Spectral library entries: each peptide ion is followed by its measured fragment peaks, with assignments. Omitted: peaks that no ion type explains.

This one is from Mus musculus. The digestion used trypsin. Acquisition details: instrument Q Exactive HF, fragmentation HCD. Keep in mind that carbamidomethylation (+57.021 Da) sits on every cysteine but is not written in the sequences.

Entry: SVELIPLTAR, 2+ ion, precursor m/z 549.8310
BEGIN PEAKS
- (557.341 100.0) [y5+]
- (159.113 77.9) [a2+]
- (316.150 41.4) [b3+]
- (187.108 37.1) [b2+]
- (175.119 27.4) [y1+]
- (912.552 27.1) [y8+]
- (783.512 21.3) [y7+]
- (670.426 18.8) [y6+]
- (243.134 17.4) [internal-EL]
- (215.139 15.8) [internal-LT]
- (540.314 11.8) [y5-NH3+]
- (158.092 8.1) [y1-NH3+]
- (197.129 8.1) [internal-LT-H2O]
- (183.149 7.7) [internal-IP-CO]
- (429.235 6.5) [b4+]
- (330.178 6.0) [y3-NH3+]
- (173.092 5.9) [internal-TA]
- (383.229 5.8) [internal-PLTA]
- (229.130 5.2) [y2-NH3+]
- (211.144 5.0) [internal-IP]
- (155.082 4.6) [internal-TA-H2O]
- (246.157 4.5) [y2+]
- (347.204 4.2) [y3+]
- (227.175 3.7) [internal-LI]
END PEAKS
Match confidence: 99%